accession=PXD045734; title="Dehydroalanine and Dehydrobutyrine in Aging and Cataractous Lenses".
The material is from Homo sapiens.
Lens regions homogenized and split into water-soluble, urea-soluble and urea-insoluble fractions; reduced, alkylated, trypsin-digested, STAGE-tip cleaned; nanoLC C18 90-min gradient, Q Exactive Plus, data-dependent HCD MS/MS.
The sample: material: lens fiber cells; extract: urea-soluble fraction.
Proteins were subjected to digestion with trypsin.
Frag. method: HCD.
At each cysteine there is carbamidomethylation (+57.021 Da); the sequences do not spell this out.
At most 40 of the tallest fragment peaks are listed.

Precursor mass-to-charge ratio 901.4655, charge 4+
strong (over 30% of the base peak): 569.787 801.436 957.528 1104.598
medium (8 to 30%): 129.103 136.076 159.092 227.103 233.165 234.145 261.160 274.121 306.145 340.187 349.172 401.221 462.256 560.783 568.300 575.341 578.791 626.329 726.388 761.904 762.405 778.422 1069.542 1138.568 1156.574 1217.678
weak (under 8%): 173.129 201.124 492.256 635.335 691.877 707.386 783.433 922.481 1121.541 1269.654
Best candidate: QLSHLQASGFSLLSAFIYDFCIFGVPEILN[Deamidated]SK (highly likely)
Modifications: deamidation on N30; Chemical formula: C168H252N38O48S; Monoisotopic mass: 3601.8167 Da; Mass error: +4.5 ppm; Bonds covered: 15 of 31; Protein match: Lengsin (LGSN, Q5TDP6); Measured neutral mass: 3601.833 Da
Ions assigned:
129.103  y1-H2O+
136.076  imm. Y
173.129  internal LS-CO
201.124  internal LS
227.103  internal PE
233.165  internal FI-CO
234.145  y2+
261.160  internal FI
274.121  internal CI
306.145  internal SAF
340.187  internal PEI
349.172  y3+
401.221  y7++
462.256  y4+
568.300  internal PEILN[Deamidated]
569.787  b11-H2O++
575.341  y5+
578.791  b11++
626.329  b12-H2O++
635.335  b12++
691.877  b13++
707.386  b6+
726.388  b14-H2O++
761.904  b15-H2O++
762.405  b15-NH3++
778.422  b7+
783.433  y7-H2O+
801.436  y7+
922.481  b9+
957.528  y9+
1069.542  b10+
1104.598  y10+
1138.568  b11-H2O+
1156.574  b11+
1217.678  y11+
1269.654  b12+